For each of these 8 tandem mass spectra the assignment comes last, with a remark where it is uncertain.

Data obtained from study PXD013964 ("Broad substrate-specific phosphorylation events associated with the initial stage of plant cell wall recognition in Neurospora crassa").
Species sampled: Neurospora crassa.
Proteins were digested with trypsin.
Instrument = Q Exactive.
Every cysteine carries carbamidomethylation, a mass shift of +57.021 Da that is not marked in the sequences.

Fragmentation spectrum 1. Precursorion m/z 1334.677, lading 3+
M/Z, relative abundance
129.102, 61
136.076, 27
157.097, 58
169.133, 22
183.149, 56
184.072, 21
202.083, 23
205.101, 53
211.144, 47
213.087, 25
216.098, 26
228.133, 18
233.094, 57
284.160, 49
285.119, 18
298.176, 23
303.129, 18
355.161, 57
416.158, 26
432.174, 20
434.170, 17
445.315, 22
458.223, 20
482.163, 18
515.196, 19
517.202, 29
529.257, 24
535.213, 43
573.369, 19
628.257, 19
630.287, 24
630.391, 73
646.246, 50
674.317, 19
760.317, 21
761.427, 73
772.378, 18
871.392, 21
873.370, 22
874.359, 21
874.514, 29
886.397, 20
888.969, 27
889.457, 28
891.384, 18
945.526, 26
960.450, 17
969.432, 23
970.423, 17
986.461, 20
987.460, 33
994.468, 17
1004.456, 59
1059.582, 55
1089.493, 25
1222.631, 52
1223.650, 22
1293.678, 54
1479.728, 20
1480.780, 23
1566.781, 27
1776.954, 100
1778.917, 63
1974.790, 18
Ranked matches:
* TMSNTELNLPVSSASYGSASILPISWAYNALMGGAGLKK isolated at M+2 | probable, 90%
Explained intensity: 70%
Stretches of unproven order: T1-M2, S3-N4, E6-N8, P10-I21, P23-I24, S25-W26, N29-A30, G34-A35, G36-K39
Peaks accounted for: 445.32 y4; 573.37 y6 +GA; 630.39 y7 +G; 761.43 y8 +M; 874.51 y9 +L; 1059.58 y11 +NA; 1222.63 y12 +Y; 1293.68 y13 +A; 1566.78 y15 +SW; 1776.95 y17 +PI; 888.97 y17^2; 945.53 y18^2 +L; 233.09 b2 +TM; 434.17 b4 +SN; 535.21 b5 +T; 891.38 b8 +ELN; 1004.46 b9 +L; 129.10 y1-H2O; 416.16 b4-H2O; 517.20 b5-H2O; 646.25 b6-H2O; 760.32 b7-NH3; 873.37 b8-H2O; 874.36 b8-NH3; 986.46 b9-H2O; 987.46 b9-NH3; 205.10 a2; 183.15 internal LP-CO; 184.07 internal SN-H2O; 202.08 internal SN; 211.14 internal LP; 216.10 internal NT; 228.13 internal LN; 284.16 internal PVS; 285.12 internal SNT-H2O; 298.18 internal PIS; 303.13 internal SNT; 458.22 internal NTEL; 529.26 internal PVSSAS; 136.08 imm(Y)

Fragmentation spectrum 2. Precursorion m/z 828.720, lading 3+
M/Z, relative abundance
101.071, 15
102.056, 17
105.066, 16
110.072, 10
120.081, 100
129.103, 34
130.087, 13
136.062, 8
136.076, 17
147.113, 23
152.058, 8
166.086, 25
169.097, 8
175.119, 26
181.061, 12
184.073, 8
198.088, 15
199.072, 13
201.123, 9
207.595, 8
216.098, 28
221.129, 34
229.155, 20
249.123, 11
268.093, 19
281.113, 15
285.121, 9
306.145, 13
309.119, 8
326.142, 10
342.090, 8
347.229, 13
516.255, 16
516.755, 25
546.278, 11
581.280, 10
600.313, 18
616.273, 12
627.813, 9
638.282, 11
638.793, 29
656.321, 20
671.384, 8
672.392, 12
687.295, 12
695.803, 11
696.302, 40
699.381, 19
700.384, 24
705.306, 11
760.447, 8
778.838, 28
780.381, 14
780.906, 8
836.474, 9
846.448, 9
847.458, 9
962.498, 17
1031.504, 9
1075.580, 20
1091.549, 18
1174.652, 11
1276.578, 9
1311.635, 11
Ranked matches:
* SQS[Phospho]QQGENQELVLSDHYISLK isolated at M+1 | favoured, 80%
* anything else | outside chance, 20%
Peaks accounted for: 147.11 y1 +K; 347.23 y3 +SL; 962.50 y8; 1075.58 y9 +L; 1174.65 y10 +V; 216.10 b2 +SQ; 129.10 y1-H2O; 130.09 y1-NH3; 700.38 y12-NH3^2; 198.09 b2-H2O; 199.07 b2-NH3; 285.12 b3-H3PO4; 101.07 imm(Q); 102.06 imm(E); 110.07 imm(H); 136.08 imm(Y)

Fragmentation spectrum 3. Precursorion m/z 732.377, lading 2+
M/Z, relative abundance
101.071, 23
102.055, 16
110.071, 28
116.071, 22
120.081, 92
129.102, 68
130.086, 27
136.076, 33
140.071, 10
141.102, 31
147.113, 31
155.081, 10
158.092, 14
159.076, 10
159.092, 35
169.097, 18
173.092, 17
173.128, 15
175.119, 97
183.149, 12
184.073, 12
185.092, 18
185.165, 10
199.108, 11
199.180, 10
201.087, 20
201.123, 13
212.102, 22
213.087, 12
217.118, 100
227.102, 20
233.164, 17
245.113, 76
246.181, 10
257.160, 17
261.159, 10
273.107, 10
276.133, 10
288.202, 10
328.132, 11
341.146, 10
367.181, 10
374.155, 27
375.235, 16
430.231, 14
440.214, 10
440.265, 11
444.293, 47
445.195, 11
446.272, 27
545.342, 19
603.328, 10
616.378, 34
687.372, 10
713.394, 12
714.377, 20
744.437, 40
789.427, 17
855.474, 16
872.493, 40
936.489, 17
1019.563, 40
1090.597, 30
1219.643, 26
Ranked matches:
* TE[Methyl]EAFQQAVASLR | probable, 90%
Explained intensity: 56%
Stretches of unproven order: T1-E2
Peaks accounted for: 175.12 y1 +R; 288.20 y2 +L; 375.24 y3 +S; 446.27 y4 +A; 545.34 y5 +V; 616.38 y6 +A; 744.44 y7 +Q; 872.49 y8 +Q; 1019.56 y9 +F; 1090.60 y10 +A; 1219.64 y11 +E; 245.11 b2 +TE[Methyl]; 374.16 b3 +E; 445.20 b4 +A; 158.09 y1-NH3; 855.47 y8-NH3; 227.10 b2-H2O; 217.12 a2; 159.08 internal AS; 173.09 internal EA-CO; 173.13 internal SL-CO; 201.09 internal EA; 201.12 internal SL; 273.11 internal E[Methyl]E; 276.13 internal FQ; 101.07 imm(Q); 102.06 imm(E); 120.08 imm(F)

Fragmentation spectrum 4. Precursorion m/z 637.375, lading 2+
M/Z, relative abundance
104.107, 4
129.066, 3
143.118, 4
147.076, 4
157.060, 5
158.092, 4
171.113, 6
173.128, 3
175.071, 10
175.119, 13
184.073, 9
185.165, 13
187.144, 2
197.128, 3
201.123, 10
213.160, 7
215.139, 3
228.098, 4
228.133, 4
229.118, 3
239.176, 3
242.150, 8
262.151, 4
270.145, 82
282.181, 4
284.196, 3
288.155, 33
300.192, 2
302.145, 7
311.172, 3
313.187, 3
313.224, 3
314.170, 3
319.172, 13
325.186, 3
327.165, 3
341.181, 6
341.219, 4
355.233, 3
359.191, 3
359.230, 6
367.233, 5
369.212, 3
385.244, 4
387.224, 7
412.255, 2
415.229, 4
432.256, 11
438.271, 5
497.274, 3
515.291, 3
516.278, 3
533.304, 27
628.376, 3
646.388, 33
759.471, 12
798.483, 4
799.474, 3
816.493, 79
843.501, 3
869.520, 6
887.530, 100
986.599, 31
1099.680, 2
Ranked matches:
* SSLVAGLLTIGSR | secure, 99%
Explained intensity: 90%
Termini: one end was not made by the enzyme
Stretches of unproven order: none
Peaks accounted for: 175.12 y1 +R; 262.15 y2 +S; 319.17 y3 +G; 432.26 y4 +I; 533.30 y5 +T; 646.39 y6 +L; 759.47 y7 +L; 816.49 y8 +G; 887.53 y9 +A; 986.60 y10 +V; 1099.68 y11 +L; 175.07 b2 +SS; 288.16 b3 +L; 387.22 b4 +V; 158.09 y1-NH3; 302.15 y3-NH3; 415.23 y4-NH3; 516.28 y5-NH3; 798.48 y8-H2O; 799.47 y8-NH3; 869.52 y9-H2O; 157.06 b2-H2O; 270.15 b3-H2O; 369.21 b4-H2O; 497.27 b6-H2O; 147.08 a2; 359.23 a4; 129.07 internal AG; 143.12 internal VA-CO; 171.11 internal VA; 173.13 internal SL-CO; 185.17 internal LV-CO; 187.14 internal LT-CO; 197.13 internal LT-H2O; 201.12 internal SL; 213.16 internal LV; 215.14 internal LT; 228.13 internal VAG; 242.15 internal AGL; 282.18 internal SLV-H2O; 284.20 internal LVA; 300.19 internal SLV; 341.22 internal LVAG; 355.23 internal AGLL; 359.19 internal TIGS; 385.24 internal GLLT

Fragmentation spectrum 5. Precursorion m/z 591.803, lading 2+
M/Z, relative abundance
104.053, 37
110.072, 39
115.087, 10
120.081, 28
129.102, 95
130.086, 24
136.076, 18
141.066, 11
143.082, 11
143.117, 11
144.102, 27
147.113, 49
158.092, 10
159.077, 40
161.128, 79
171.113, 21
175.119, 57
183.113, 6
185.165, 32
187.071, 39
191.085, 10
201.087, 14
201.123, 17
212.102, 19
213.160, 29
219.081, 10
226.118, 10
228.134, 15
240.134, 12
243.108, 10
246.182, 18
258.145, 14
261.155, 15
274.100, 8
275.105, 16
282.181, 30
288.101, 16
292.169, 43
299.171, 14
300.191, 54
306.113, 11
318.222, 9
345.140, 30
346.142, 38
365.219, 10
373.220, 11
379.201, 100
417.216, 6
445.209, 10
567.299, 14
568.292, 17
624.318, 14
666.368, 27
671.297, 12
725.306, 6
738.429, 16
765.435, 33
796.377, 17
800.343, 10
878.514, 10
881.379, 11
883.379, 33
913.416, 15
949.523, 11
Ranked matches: unidentified

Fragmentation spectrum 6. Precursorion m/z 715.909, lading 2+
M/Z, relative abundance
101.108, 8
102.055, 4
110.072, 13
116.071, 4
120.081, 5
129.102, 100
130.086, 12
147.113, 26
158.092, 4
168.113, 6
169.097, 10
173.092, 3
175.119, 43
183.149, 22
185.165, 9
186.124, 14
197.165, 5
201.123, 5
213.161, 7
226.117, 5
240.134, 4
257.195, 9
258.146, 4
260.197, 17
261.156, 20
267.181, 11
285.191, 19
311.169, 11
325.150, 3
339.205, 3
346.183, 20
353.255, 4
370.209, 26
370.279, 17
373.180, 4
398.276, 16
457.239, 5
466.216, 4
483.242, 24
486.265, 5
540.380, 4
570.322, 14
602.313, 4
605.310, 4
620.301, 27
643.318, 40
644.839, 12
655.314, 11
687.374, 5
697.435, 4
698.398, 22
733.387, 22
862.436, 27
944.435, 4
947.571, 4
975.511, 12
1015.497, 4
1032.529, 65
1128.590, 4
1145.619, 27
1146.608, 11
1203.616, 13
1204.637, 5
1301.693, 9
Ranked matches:
* KGVIGLEIHHGNR isolated at M+1 | secure, 99%
Explained intensity: 50%
Stretches of unproven order: G11-N12
Peaks accounted for: 175.12 y1 +R; 346.18 y3 +GN; 483.24 y4 +H; 620.30 y5 +H; 733.39 y6 +I; 862.44 y7 +E; 975.51 y8 +L; 1032.53 y9 +G; 1145.62 y10 +I; 1301.69 y12 +GV; 186.12 b2 +KG; 285.19 b3 +V; 398.28 b4 +I; 947.57 b9; 158.09 y1-NH3; 466.22 y4-NH3; 1015.50 y9-NH3; 1128.59 y10-NH3; 168.11 b2-H2O; 169.10 b2-NH3; 267.18 b3-H2O; 101.11 a1; 257.20 a3; 370.28 a4; 185.17 internal VI-CO; 213.16 internal VI; 102.06 imm(E); 110.07 imm(H)

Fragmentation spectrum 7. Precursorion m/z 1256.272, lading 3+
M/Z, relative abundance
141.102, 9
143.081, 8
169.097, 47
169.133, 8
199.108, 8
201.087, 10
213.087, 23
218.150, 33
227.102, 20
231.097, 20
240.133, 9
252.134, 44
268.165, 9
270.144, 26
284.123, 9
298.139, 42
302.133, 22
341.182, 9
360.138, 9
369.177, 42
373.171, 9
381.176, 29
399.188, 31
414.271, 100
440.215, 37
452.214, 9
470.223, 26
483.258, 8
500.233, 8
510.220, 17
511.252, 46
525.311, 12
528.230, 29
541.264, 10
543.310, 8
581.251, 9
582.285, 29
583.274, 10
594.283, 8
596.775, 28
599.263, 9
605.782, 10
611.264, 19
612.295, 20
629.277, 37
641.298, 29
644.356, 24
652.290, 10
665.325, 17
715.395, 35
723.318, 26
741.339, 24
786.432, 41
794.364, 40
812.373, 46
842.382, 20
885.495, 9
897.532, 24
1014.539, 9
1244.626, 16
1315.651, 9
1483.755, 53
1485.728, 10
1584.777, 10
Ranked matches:
* APEAAAATEPATEAAAETPATEETPAATEEVAATEPVAK isolated at M+2 | probable, 90%
Explained intensity: 73%
Stretches of unproven order: A1-P2, T8-E9, P10-E23, P25-A26, T28-E29, P36-V37, A38-K39
Peaks accounted for: 218.15 y2 +AK; 414.27 y4 +PV; 543.31 y5 +E; 644.36 y6 +T; 715.40 y7 +A; 786.43 y8 +A; 885.50 y9 +V; 1014.54 y10 +E; 1244.63 y12 +TE; 1315.65 y13 +A; 1483.76 y15 +PA; 1584.78 y16 +T; 169.10 b2 +AP; 298.14 b3 +E; 369.18 b4 +A; 440.22 b5 +A; 511.25 b6 +A; 582.29 b7 +A; 812.37 b9 +TE; 525.31 y5-H2O; 665.33 b8-H2O; 794.36 b9-H2O; 141.10 a2; 270.14 a3; 341.18 a4; 143.08 internal AA; 199.11 internal TP; 201.09 internal EA; 213.09 internal TE-H2O; 227.10 internal PE; 231.10 internal TE; 240.13 internal PAA; 268.17 internal PVA; 284.12 internal ATE-H2O; 302.13 internal ATE; 360.14 internal TEE; 373.17 internal AATE; 399.19 internal ATEP; 470.22 internal PATEA; 528.23 internal PATEE; 599.26 internal PAATEE; 629.28 internal PATEET

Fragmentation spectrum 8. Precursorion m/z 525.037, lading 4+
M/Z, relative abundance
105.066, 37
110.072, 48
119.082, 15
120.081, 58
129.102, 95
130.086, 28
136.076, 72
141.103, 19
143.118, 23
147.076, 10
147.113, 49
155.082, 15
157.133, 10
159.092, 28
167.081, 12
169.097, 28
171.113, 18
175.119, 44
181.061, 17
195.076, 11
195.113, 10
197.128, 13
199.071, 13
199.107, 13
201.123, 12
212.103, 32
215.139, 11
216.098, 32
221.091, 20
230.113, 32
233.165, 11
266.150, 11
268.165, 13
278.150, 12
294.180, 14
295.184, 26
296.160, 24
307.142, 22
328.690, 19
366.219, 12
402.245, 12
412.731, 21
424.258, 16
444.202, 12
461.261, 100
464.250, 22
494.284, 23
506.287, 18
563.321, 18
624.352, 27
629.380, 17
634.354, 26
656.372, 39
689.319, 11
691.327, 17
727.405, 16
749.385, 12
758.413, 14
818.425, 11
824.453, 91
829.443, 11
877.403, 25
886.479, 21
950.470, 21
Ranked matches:
* SQPPTPAVAPPTKPVIAHCK isolated at M+1 | probable, 90%
Explained intensity: 37%
Stretches of unproven order: S1-Q2, P3-A9, P10-K13, V15-A17
Peaks accounted for: 147.11 y1 +K; 307.14 y2 +C; 444.20 y3 +H; 727.41 y6 +VIA; 824.45 y7 +P; 412.73 y7^2; 624.35 y11^2; 216.10 b2 +SQ; 129.10 y1-H2O; 130.09 y1-NH3; 199.07 b2-NH3; 886.48 b18-H2O^2; 266.15 internal APP; 268.17 internal PAV; 278.15 internal PPT-H2O; 296.16 internal PPT; 424.26 internal PPTK; 464.25 internal PPTPA; 563.32 internal PPTPAV; 110.07 imm(H)